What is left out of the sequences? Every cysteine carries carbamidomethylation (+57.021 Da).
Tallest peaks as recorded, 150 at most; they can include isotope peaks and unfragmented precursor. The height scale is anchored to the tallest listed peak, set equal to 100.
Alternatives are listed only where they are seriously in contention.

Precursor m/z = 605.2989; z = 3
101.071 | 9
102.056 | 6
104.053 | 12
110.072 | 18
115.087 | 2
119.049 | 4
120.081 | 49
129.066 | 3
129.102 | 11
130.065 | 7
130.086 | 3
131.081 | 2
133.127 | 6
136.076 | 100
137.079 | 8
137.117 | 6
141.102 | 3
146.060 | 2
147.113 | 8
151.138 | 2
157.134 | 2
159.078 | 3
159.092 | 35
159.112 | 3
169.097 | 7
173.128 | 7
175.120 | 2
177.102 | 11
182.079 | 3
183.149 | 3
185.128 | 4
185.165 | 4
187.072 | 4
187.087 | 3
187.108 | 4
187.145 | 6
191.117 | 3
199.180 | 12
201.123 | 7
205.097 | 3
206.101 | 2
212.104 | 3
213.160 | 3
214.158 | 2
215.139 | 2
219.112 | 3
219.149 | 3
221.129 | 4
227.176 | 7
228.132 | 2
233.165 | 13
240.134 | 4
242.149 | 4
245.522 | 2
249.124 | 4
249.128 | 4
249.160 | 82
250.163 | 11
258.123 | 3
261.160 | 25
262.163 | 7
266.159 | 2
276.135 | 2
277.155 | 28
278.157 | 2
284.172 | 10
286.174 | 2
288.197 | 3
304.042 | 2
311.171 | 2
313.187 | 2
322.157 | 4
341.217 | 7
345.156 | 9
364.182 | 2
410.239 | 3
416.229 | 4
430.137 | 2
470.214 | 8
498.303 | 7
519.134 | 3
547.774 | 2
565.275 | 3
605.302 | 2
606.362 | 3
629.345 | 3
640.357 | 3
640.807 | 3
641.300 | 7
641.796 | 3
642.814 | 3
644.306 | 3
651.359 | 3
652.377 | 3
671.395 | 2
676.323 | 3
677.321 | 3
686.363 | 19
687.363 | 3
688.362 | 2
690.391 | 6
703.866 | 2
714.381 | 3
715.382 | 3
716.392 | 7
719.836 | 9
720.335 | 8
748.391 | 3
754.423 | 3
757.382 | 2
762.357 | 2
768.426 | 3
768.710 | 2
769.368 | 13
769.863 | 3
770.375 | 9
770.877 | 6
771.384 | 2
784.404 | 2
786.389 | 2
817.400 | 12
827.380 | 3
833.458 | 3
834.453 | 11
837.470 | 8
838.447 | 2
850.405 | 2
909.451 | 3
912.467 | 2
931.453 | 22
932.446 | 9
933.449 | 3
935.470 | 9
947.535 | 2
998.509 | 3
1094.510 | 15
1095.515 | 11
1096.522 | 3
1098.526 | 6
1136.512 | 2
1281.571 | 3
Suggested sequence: YIVSAWYNMGMTLHK (confidence 99%)
PTMs: none; Chemical formula: C84H124N20O21S2; Theoretical neutral mass: 1812.8691 Da; Source protein: Protein Hook homolog 3 (HOOK3, Q86VS8); Residues: 664-678; Protein's organism: Homo sapiens; Neutral mass: 1812.875 Da; Residues the ladder does not order: Y1-I2, T12-L13
Annotation:
104.053  Imm-M
110.072  Imm-H
129.102  y1-H2O
130.086  y1-NH3
131.081  internal-SA-CO
136.076  Imm-Y
137.079  Imm-Y isotope
147.113  y1
159.078  internal-SA
159.092  Imm-W
159.112  internal-VS-CO
169.097  internal-VS-H2O
185.165  internal-IV-CO
187.108  internal-VS
187.145  internal-TL-CO
213.160  internal-IV
215.139  internal-TL
249.160  a2
250.163  a2 isotope
258.123  internal-AW
266.159  y2-H2O
277.155  b2
278.157  b2 isotope
284.172  y2
345.156  internal-SAW
498.303  y4
629.345  y5
640.807  y10++
676.323  y11++
686.363  y6
687.363  y6 isotope
688.362  y6 2nd isotope
719.836  y12++
720.335  y12++ isotope
769.368  y13++
769.863  y13++ isotope
817.400  y7
931.453  y8
1094.510  y9
1095.515  y9 isotope
1096.522  y9 2nd isotope

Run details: The sample material stems from Homo sapiens. Sample conditions: strain: Jurkat; extract: K-GG peptide immunoprecipitation; method: SILAC triple labelling (light/medium/heavy), basic reversed-phase fractionation; fraction: basic reversed-phase fraction 5. Proteins were subjected to digestion with trypsin. Fragmentation technique: HCD.